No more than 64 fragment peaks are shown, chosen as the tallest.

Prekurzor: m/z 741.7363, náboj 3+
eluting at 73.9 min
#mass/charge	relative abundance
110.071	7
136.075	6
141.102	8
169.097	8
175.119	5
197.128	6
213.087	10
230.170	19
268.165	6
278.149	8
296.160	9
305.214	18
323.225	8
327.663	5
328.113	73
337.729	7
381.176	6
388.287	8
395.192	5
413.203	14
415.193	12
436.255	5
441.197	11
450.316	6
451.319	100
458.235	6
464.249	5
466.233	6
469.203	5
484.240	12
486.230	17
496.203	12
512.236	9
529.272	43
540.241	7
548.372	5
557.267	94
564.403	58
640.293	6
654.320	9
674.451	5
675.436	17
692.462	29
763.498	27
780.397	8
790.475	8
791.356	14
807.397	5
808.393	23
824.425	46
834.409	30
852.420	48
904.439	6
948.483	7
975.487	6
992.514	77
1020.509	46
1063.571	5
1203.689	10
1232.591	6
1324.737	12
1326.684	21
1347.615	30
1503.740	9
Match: REEAAPPTPAPDDLAQLK(tmtpro)
Conf.: 0.99
Formula: C91[13C]7H160N24[15N]2O32; Monoisotopic mass: 2222.1868 Da; Precursor error: +0.1 ppm; Share of listed intensity explained: 79%; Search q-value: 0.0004; Organism: Mus musculus; Measured neutral mass: 2222.187 Da; Order not fixed by the main ion series: R1-E3, P7-T8, P9-A10, P11-D12
Ion assignments:
- 451.319: y(1)+
- 564.403: y(2)+
- 692.462: y(3)+
- 763.498: y(4)+
- 1203.689: y(8)+
- 415.193: b(3)+
- 486.230: b(4)+
- 557.267: b(5)+
- 654.320: b(6)+
- 327.663: b(6)++
- 852.420: b(8)+
- 1020.509: b(10)+
- 1232.591: b(12)+
- 1347.615: b(13)+
- 674.451: y(3)-H2O+
- 675.436: y(3)-NH3+
- 469.203: b(4)-NH3+
- 540.241: b(5)-NH3+
- 834.409: b(8)-H2O+
- 466.233: b(9)-H2O++
- 458.235: a(4)+
- 529.272: a(5)+
- 824.425: a(8)+
- 992.514: a(10)+
- 141.102: AP-CO internal
- 169.097: AP internal
- 213.087: PD internal
- 278.149: PPT-H2O internal
- 296.160: PPT internal
- 328.113: PDD internal
- 381.176: PAPD internal
- 441.197: PDDL internal
- 464.249: PPTPA internal
- 496.203: PAPDD internal
- 512.236: PDDLA internal
- 640.293: PDDLAQ internal
- 305.214: intact tag

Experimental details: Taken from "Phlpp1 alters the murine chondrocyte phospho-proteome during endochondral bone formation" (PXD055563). The sample is from Mus musculus. Conditions of this sample: material: chondrocytes; extract: total protein (unenriched); fraction: 01. The sample was digested using trypsin. Mass spectrometer: Orbitrap Fusion Lumos.